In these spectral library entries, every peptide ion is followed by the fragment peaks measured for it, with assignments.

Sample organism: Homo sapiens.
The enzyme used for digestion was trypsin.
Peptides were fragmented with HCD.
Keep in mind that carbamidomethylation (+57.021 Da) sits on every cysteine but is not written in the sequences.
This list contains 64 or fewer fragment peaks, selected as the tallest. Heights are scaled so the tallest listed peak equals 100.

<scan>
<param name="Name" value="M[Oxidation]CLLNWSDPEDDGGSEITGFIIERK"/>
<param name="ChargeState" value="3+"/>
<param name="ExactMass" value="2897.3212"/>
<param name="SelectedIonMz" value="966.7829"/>
<Mz>129.101 136.075 159.091 165.068 175.118 183.112 201.122 211.106 227.102 229.117 242.184 268.128 286.138 293.111 303.212 308.071 339.200 342.129 357.158 357.211 364.148 367.195 385.206 421.155 457.154 486.159 520.237 530.259 530.302 534.241 545.337 631.351 632.264 646.850 658.424 732.395 745.346 831.463 834.365 862.507 883.433 922.954 931.955 954.980 963.555 978.531 989.476 1019.028 1032.994 1075.564 1076.644 1107.568 1111.072 1164.593 1175.598 1257.130 1292.690 1335.170 1405.778 1406.763 1521.778 1636.827 1678.880 1862.906</Mz>
<abundance>67 11 20 14 13 13 42 19 9 12 12 16 40 15 9 57 35 14 9 17 18 15 9 63 21 10 9 12 9 10 17 14 9 19 11 49 16 33 9 29 9 12 69 8 46 44 11 8 9 13 20 16 14 100 16 39 47 12 18 32 18 9 12 19</abundance>
<ann>"y1-H2O" "" "imm(W)" "" "" "" "" "" "" "" "" "" "" "" "y2" "b2" "" "internal DPE" "b3-CH4SO" "" "" "" "" "b3" "internal DPED" "" "" "" "" "b4" "y4" "" "" "" "y5" "" "" "" "b6" "y7" "y16 2+" "y17-H2O 2+" "y17 2+" "" "y8" "" "y18 2+" "" "y19 2+" "" "y9" "" "" "" "" "" "" "" "" "y13" "y14" "y15" "" "y17"</ann>
</scan>
Conf.: 99%

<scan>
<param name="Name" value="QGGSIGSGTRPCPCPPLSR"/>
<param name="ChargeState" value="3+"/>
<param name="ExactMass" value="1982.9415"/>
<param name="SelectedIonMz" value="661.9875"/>
<Mz>101.071 117.066 129.102 140.082 141.066 144.080 147.113 155.118 158.092 168.077 169.061 173.128 175.118 186.087 197.129 215.139 225.098 226.082 245.126 258.090 285.118 294.119 295.103 312.130 313.113 330.140 371.238 380.192 397.221 398.203 408.187 425.216 442.217 458.236 459.232 472.289 483.222 552.316 569.341 591.326 649.981 655.983 670.832 671.330 699.341 730.345 742.858 751.355 753.357 753.851 762.362 762.861 771.368 822.390 826.420 827.909 836.916 837.404 871.428 871.926 899.936 928.448 955.456 1083.500</Mz>
<abundance>4 3 2 2 2 2 2 3 2 5 4 2 6 5 2 2 2 2 2 3 6 2 8 5 12 2 3 11 2 5 5 2 2 2 3 2 2 2 9 4 4 55 2 2 10 2 18 4 2 2 5 7 100 4 5 16 2 2 5 6 12 12 2 7</abundance>
<ann>"a1" "" "" "" "" "" "" "" "a2" "b2-H2O" "b2-NH3" "" "y1" "b2" "" "" "b3-H2O" "b3-NH3" "y2-NH3" "internal PC" "" "" "" "b4-H2O" "b4-NH3" "b4" "" "" "" "" "" "b5-H2O" "b10-H2O 2+" "" "" "y4" "b6-NH3" "y5-NH3" "y5" "" "" "parent-H2O 3+" "y11 2+" "y11 2+ iso1" "y12 2+" "" "y13 2+" "" "" "" "y14-H2O 2+" "y14-NH3 2+" "y14 2+" "" "y7" "y15 2+" "" "" "y16 2+" "y16 2+ iso1" "y17 2+" "y18 2+" "" "y9"</ann>
</scan>
Conf.: 99%